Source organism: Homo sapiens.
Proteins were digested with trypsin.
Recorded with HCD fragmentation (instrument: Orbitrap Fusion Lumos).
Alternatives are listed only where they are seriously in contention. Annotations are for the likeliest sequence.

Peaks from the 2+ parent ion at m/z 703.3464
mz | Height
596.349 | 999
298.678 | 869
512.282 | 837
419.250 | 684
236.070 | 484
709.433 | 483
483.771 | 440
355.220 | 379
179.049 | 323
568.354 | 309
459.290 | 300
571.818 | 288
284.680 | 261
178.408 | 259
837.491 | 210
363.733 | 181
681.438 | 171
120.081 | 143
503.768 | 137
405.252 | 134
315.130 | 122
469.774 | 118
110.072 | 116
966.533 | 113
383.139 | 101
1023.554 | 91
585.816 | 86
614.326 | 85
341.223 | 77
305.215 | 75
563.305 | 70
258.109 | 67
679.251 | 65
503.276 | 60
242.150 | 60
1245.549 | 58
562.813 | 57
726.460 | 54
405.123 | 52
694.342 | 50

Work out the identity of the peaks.
179.049 y(1) +C(cam), 236.070 y(2) +G, 383.139 y(3) +F, 459.290 b(2) +(tmtpro)-PG, 596.349 b(3) +H, 709.433 b(4) +L, 837.491 b(5) +Q, 419.250 b(5)++, 966.533 b(6) +E, 483.771 b(6)++, 1023.554 b(7) +G, 512.282 b(7)++, 585.816 b(8)++ +F, 614.326 b(9)++ +G, 679.251 y(6)-H2O, 503.276 b(7)-H2O++, 503.768 b(7)-NH3++, 568.354 a(3), 681.438 a(4), 694.342 precursor-H2O++, 242.150 internal LQ, 258.109 internal QE, 315.130 internal QEG, 110.072 imm. H, 120.081 imm. F, 305.215 cleaved tag

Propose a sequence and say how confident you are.
(tmtpro)-PGHLQEGFGC(cam)
P(correct): 99%

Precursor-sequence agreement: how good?
The calculated value is m/z 703.3463, and the resulting error is +0.1 ppm.